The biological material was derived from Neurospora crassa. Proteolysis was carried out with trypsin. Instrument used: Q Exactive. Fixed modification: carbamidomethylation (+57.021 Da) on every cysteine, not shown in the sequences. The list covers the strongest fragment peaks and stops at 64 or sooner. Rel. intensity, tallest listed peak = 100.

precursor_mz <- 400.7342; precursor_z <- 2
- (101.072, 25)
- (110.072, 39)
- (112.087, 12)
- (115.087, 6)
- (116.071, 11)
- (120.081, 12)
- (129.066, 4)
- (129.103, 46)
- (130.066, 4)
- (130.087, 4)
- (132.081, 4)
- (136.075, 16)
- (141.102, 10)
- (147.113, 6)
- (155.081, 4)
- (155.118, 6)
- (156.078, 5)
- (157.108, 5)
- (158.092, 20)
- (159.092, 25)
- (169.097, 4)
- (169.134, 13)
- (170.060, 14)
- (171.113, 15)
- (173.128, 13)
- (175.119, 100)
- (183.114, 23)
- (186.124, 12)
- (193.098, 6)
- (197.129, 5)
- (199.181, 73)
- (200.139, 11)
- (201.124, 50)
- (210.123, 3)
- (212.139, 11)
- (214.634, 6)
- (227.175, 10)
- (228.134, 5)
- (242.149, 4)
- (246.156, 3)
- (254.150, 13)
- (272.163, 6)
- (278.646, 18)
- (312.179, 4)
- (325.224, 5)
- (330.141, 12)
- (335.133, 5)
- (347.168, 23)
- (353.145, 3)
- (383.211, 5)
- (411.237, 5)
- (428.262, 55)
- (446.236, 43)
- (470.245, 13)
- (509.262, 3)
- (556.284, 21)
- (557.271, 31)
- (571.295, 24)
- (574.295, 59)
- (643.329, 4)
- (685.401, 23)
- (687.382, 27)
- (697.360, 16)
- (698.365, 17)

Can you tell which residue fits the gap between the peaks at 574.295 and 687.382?
The spacing of 113.087 matches leucine or isoleucine (L/I), whose residue mass is 113.084.

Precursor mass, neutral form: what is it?
Neutral mass = 2 × (m/z − 1.00728) = 799.454 Da.

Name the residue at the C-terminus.
Arginine, i.e. R.

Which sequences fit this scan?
{"IIQVGDR": "near certain"}

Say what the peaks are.
101.072 (immonium Q) | 112.087 (immonium R-NH3) | 157.108 (y1-H2O) | 158.092 (y1-NH3) | 175.119 (y1) | 199.181 (a2) | 200.139 (int(QV-CO)) | 227.175 (b2) | 228.134 (int(QV)) | 242.149 (int(IQ)) | 278.646 (y5-H2O++) | 330.141 (y3-NH3) | 347.168 (y3) | 446.236 (y4) | 556.284 (y5-H2O) | 557.271 (y5-NH3) | 574.295 (y5) | 687.382 (y6)

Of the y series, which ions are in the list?
y1, y3, y4, y5 and y6.

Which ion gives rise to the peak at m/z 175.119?
That's y1 at m/z 175.119, in other words the last residue (R), charge 1+.

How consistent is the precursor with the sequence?
Since the calculated m/z is 400.7349, the error works out to -1.7 ppm.

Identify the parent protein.
C-1-tetrahydrofolate synthase, cytoplasmic (NCU03877, V5IKQ3), residues 230 to 236.